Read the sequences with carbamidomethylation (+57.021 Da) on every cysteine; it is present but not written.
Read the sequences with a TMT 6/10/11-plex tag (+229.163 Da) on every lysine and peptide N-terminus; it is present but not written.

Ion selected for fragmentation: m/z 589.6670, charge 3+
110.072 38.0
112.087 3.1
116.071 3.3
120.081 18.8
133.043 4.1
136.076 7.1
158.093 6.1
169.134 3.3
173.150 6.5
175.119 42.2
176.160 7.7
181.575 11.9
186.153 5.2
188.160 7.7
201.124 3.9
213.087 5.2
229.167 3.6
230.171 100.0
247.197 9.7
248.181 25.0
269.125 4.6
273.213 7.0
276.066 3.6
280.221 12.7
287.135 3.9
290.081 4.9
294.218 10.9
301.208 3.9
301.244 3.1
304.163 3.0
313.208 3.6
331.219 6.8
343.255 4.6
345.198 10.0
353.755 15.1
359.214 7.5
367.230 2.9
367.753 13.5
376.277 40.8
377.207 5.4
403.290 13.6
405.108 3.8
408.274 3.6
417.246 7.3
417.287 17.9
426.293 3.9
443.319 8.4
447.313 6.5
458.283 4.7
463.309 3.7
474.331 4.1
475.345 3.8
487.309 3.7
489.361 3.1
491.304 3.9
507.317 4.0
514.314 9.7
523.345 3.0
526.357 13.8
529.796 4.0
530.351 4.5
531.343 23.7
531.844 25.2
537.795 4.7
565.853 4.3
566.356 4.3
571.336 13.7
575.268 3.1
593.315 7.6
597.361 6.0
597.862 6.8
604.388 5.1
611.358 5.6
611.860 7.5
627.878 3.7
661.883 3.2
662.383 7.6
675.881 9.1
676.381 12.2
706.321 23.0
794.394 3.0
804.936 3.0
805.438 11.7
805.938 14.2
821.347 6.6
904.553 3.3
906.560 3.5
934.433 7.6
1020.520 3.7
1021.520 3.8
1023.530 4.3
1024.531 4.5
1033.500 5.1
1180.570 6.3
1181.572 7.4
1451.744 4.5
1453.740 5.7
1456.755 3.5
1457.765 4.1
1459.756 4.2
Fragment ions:
y1: 175.119
y2: 304.163
y3: 417.246
y5: 706.321
y6: 821.347
y7: 934.433
y8: 1033.500
y9: 1180.570
b1++: 294.218
b2++: 367.753
b3++: 417.287
b5++: 531.343
b6++: 611.358
b7++: 675.881
y1-NH3: 158.093
y2-NH3: 287.135
int(DCE): 405.108
imm(R-NH3): 112.087
imm(F): 120.081
imm(C(cam)): 133.043
whole tag: 230.171
b5++ isotope: 531.844
b6++ isotope: 611.860
b7++ isotope: 676.381
y9 isotope: 1181.572
Proposed peptide: KFVIDCEIER - almost certain
PTMs: only the fixed ones | Elemental formula: C73[13C]8H133N17[15N]2O22S | Theoretical neutral mass: 1765.9802 Da | Order taken from the database: none

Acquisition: The sample was sourced from Mus musculus. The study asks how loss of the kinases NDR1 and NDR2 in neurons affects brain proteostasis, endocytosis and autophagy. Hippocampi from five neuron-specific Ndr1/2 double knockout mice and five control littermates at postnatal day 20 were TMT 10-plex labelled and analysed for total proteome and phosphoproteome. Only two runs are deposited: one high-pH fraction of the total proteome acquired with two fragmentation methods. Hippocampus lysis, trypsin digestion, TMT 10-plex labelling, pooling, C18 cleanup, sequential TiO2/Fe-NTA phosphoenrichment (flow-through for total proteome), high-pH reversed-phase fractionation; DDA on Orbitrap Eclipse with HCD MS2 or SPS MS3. Experimental condition: strain: C57BL/6J background; material: hippocampus; time: postnatal day 20; extract: total proteome (phospho-enrichment flow-through), high-pH reversed-phase fraction; tmt mix: 5 control and 5 Ndr1/2 double knockout hippocampi; fraction: high-pH fraction 4. Proteolytic enzyme: trypsin. Tandem mass spectra were obtained on Orbitrap Eclipse by means of HCD fragmentation.